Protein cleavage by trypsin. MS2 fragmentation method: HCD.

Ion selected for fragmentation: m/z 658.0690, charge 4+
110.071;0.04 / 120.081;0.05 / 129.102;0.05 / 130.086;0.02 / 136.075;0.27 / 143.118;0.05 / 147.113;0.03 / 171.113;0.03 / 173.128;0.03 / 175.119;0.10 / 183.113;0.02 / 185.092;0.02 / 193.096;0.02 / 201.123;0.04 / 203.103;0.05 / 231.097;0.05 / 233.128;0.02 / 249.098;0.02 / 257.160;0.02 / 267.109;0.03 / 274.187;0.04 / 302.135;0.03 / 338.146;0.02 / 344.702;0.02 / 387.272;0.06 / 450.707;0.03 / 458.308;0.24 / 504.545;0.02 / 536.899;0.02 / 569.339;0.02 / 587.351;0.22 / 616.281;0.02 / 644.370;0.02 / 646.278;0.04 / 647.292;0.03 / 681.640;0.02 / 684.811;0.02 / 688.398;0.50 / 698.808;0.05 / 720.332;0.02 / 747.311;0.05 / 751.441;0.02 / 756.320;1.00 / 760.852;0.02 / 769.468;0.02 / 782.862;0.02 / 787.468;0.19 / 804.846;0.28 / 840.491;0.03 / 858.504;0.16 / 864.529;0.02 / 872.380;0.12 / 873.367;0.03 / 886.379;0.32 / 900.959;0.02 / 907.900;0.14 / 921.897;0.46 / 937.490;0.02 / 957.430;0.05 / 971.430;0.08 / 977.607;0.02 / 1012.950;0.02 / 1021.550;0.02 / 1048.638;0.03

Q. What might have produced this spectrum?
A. GYFEDRRPSANCDPYAVTEAIVR [near certain]

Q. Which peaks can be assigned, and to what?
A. 120.081 (imm. F); 136.075 (imm. Y); 143.118 (int AV-CO); 171.113 (int AV); 173.128 (int VT-CO); 175.119 (y1); 183.113 (int VT-H2O); 185.092 (int PS); 193.096 (a2); 201.123 (int VT); 203.103 (int TE-CO); 231.097 (int TE); 257.160 (y2-NH3); 274.187 (y2); 302.135 (int TEA); 344.702 (y6 2+); 387.272 (y3); 458.308 (y4); 504.545 (b13 3+); 536.899 (b14 3+); 569.339 (y5-H2O); 587.351 (y5); 681.640 (b18 3+); 688.398 (y6); 698.808 (b12 2+); 747.311 (b13-H2O 2+); 756.320 (b13 2+); 787.468 (y7); 804.846 (b14 2+); 840.491 (y8-H2O); 858.504 (y8); 886.379 (b15 2+); 921.897 (b16 2+); 971.430 (b17 2+); 1012.950 (b18-H2O 2+)

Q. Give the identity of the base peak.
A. mz=756.320; ion=b13 2+; description=the first 13 residues (GYFEDRRPSANCD), charge 2+

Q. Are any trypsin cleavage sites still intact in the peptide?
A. The count is 1, after R6.